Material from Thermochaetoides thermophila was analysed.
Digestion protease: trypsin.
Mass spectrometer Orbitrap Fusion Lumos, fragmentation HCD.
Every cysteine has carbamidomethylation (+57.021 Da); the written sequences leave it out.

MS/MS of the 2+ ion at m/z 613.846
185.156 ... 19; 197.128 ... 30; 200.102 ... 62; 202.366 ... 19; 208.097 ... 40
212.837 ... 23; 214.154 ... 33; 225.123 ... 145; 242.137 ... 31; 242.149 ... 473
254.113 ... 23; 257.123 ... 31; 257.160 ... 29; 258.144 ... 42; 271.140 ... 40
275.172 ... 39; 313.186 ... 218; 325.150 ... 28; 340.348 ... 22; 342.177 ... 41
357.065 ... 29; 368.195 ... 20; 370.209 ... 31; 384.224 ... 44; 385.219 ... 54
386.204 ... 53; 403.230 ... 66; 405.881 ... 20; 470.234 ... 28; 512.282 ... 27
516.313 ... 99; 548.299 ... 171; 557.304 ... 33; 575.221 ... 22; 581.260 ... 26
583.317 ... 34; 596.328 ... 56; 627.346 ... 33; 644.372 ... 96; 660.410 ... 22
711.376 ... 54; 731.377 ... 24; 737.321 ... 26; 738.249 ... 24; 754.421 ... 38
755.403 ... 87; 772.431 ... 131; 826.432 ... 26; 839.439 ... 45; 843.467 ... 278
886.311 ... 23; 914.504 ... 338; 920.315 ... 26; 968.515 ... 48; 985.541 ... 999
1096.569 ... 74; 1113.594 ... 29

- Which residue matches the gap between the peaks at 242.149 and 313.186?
  The residue mass of alanine (A) is 71.037, which matches the gap of 71.037.

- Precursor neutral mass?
  Taking the proton mass 1.00728 off the m/z and then multiplying by 2 gives 1225.677 Da.

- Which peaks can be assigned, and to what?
  y_2 +QK (275.172); y_3 +Q (403.230); y_4 +L (516.313); y_5 +Q (644.372); y_6 +Q (772.431); y_7 +A (843.467); y_8 +A (914.504); y_9 +A (985.541); y_10 +Q (1113.594); y_10++ (557.304); b_2 +IQ (242.149); b_3 +A (313.186); b_4 +A (384.224); b_6 +AQ (583.317); b_7 +Q (711.376); y_2-H2O (257.160); y_2-NH3 (258.144); y_3-H2O (385.219); y_3-NH3 (386.204); y_5-NH3 (627.346); y_6-NH3 (755.403); y_7-NH3 (826.432); y_9-NH3 (968.515); y_10-NH3 (1096.569); b_2-NH3 (225.123); a_2 (214.154); QA internal (200.102); QQ internal (257.123); QAA internal (271.140); QAAA internal (342.177); QQL internal (370.209)

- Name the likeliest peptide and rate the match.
  IQAAAQQLQQK 99%

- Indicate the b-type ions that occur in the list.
  b2, b3, b4, b6 and b7.